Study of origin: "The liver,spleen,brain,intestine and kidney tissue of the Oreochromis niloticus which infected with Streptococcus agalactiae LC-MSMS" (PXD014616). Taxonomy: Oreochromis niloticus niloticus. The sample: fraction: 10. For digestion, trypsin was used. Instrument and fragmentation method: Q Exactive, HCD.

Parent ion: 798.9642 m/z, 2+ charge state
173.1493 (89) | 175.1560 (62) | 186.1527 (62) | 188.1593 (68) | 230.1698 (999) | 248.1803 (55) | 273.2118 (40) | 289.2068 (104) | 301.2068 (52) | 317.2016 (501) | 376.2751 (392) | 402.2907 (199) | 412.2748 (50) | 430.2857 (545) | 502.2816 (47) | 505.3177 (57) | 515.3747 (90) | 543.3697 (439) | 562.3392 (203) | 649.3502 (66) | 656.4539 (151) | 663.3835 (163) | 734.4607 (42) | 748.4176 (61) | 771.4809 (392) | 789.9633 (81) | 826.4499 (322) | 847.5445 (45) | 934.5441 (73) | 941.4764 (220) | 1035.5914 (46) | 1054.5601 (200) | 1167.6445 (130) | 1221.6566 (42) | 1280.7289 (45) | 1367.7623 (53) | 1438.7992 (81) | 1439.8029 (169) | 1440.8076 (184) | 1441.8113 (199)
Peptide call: [+229.1629]-SIIIDYTGEK[+229.1629]
Estimated probability: 0.99
Precursor error: -2.4 ppm
Matched intensity: 80%
Cleavages seen: 9 of 9
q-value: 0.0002
Source protein: Nucleolin (ncl, I3K3Q2)
Location: 441-450
Organism: Oreochromis niloticus
Order not shown by the fragments: none
Annotated peaks: 376.28: y1; 505.32: y2; 562.34: y3; 663.38: y4; 826.45: y5; 941.48: y6; 1054.56: y7; 1167.64: y8; 1280.73: y9; 317.20: b1; 430.29: b2; 543.37: b3; 656.45: b4; 771.48: b5; 934.54: b6; 1035.59: b7; 1221.66: b9; 412.27: b2-H2O; 289.21: a1; 402.29: a2; 515.37: a3; 789.96: p-H2O 2+; 230.17: whole tag
Likely also present: [+229.1629]-ASNFVLASSIK[+229.1629] (2+, m/z 797.98): 502.28: b3; 649.35: b4; 734.46: y5; 748.42: b5; 847.54: y6